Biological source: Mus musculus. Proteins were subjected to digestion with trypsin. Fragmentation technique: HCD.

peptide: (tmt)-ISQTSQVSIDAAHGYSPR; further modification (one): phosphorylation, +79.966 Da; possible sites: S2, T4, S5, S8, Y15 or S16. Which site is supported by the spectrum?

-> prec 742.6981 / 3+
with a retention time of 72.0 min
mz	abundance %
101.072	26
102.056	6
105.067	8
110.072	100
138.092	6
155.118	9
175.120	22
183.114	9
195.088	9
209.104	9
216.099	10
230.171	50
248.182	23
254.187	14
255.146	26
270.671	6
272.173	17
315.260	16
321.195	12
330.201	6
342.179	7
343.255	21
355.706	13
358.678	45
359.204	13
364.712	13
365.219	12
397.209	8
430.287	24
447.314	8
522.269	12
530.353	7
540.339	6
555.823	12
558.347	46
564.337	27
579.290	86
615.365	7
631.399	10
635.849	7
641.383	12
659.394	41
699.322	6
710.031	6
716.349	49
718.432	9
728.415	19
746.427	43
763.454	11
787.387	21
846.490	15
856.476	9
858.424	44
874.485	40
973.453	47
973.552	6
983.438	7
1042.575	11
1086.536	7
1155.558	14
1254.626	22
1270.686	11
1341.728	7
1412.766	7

The modification is placed on S8, which gives (tmt)-ISQTSQVS(ph)IDAAHGYSPR. The modification must be on S8, not on S5, to fit b5 at 746.427, b6 at 874.485 and b7 at 973.552. The signal assigned to b4 at 659.394, b5 at 746.427 and b6 at 874.485 is compatible with S8 and not with T4. With the modification on S8 there is a fit to b3 at 558.347, b4 at 659.394 and b5 at 746.427; with it on S2 there is not.

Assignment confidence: near certain
Assigned peaks:
101.07 → Imm-Q
110.07 → Imm-H
175.12 → y1
195.09 → int. HG
209.10 → int. AH
216.10 → int. SQ
230.17 → cleaved tag
255.15 → y2-17
272.17 → y2
315.26 → a1
342.18 → y3-17
343.26 → b1
358.68 → y6^2
359.20 → y3
430.29 → b2
522.27 → y4
530.35 → a3
540.34 → b3-18
558.35 → b3
579.29 → y5
631.40 → a4
641.38 → b4-18
659.39 → b4
699.32 → y6-17
716.35 → y6
718.43 → a5
728.42 → b5-18
746.43 → b5
787.39 → y7
846.49 → a6
856.48 → b6-18
858.42 → y8
874.49 → b6
973.45 → y9
973.55 → b7
1042.58 → b8-98
1086.54 → y10
1155.56 → y11-98
1254.63 → y12-98
1270.69 → b10-98
1341.73 → b11-98
1412.77 → b12-98